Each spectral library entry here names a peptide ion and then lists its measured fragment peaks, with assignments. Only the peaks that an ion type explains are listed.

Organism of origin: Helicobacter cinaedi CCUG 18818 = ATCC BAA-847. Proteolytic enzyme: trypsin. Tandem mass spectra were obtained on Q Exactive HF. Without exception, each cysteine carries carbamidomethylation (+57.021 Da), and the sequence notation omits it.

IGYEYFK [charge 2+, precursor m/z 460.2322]
120.0811 0.194 = imm(F)
129.1024 0.492 = y1-H2O
130.0865 0.175 = y1-NH3
136.0757 1.000 = imm(Y)
147.1128 0.316 = y1
285.1339 0.122 = y4-NH3²⁺
294.1810 0.294 = y2
350.1337 0.185 = int GYE
457.2451 0.169 = y3
806.3724 0.379 = y6
Reliability: 98%